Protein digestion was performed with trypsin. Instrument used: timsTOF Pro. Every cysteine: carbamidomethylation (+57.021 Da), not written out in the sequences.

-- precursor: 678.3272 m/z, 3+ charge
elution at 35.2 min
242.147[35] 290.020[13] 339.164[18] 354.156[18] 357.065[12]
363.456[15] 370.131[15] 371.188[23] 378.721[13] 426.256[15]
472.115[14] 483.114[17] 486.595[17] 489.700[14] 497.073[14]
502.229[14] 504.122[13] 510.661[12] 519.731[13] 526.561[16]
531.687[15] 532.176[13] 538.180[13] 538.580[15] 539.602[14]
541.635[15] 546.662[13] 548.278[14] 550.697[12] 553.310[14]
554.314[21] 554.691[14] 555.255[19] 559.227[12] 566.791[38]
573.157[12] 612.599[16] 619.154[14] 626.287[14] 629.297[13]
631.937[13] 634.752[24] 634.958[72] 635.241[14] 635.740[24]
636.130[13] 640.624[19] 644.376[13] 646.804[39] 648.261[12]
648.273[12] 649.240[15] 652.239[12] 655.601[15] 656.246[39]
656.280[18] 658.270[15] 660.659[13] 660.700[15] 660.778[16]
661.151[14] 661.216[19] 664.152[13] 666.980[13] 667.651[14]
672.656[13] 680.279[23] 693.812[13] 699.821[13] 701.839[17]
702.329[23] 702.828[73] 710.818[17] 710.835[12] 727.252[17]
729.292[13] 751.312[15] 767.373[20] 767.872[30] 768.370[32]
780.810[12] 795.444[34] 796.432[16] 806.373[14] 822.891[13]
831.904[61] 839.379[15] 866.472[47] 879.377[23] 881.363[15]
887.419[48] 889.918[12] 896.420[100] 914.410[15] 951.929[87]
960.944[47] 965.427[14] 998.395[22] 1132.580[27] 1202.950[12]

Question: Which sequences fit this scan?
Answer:
#1 LQEELQCHEAELQHLR (prob. 99%)

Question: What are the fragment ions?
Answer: 896.420 [y14 2+], 951.929 [y15-NH3 2+], 831.904 [y13 2+], 887.419 [y14-H2O 2+], 866.472 [y7], 646.804 [y10 2+], 566.791 [y9 2+], 242.147 [b2], 795.444 [y6], 768.370 [y12 2+ 2nd isotope], 767.872 [y12 2+ isotope], 1132.580 [y9], 371.188 [b3], 702.329 [y11-NH3 2+], 767.373 [y12 2+], 354.156 [b3-NH3], 553.310 [y4], 672.656 [p-NH3 3+], 519.731 [b8 2+], 822.891 [y13-H2O 2+], 710.835 [y11 2+]

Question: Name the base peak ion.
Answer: The peak at m/z 896.420 comes from y14 2+, that is, the last 14 residues (EELQCHEAELQHLR), charge 2+.

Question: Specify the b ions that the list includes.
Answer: b2, b3 and b8.

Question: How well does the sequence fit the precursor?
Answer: Calc. m/z 678.3338, error -9.8 ppm.